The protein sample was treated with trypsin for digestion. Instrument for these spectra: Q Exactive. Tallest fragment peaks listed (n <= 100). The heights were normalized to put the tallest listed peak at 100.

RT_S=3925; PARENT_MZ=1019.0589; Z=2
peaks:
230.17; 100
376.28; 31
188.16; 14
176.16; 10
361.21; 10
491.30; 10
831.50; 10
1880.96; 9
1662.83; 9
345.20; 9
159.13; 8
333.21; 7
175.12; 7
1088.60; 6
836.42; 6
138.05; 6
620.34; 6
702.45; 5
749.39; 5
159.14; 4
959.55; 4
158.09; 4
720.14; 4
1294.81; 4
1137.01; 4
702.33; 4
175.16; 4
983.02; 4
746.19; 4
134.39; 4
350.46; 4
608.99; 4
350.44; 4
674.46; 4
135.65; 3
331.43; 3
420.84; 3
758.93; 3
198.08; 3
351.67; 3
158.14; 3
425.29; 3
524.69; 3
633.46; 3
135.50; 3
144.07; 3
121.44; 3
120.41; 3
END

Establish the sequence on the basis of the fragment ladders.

The precursor's neutral mass is 2036.103 Da, given m/z 1019.0589 and charge 2+.

Beginning at water plus a proton (19.018), read the y ions from the C-terminus:
y1 376.28: +357.26 = K(+229.16)
y2 491.30: +115.02 = D
y3 620.34: +129.04 = E
y4 749.39: +129.05 = E
y5 836.42: +87.03 = S
From the last y ion up to MH+: 1200.69 = a gap that this step does not resolve

From the N-terminus, the b series, with one proton (1.007) as its origin:
b1 345.20: +344.19 = D with the terminal +229.16
b2 702.45: +357.25 = K(+229.16)
b3 831.50: +129.05 = E
b4 959.55: +128.05 = Q
b5 1088.60: +129.05 = E

Given the precursor mass, the b ion at 1088.60 and the y ion at 836.42 break bonds that are 113.10 apart: L/I

[TMT6plex]-DK[TMT6plex]EQELSEEDK[TMT6plex], calculated mass 2036.088 Da, is the peptide that was matched. Caveat: nothing in these steps tells L from I.

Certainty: 0.90
Annotated peaks:
m/z 376.28: y1
m/z 491.30: y2
m/z 620.34: y3
m/z 749.39: y4
m/z 836.42: y5
m/z 345.20: b1
m/z 702.45: b2
m/z 831.50: b3
m/z 959.55: b4
m/z 1088.60: b5
m/z 674.46: a2
m/z 230.17: tag ion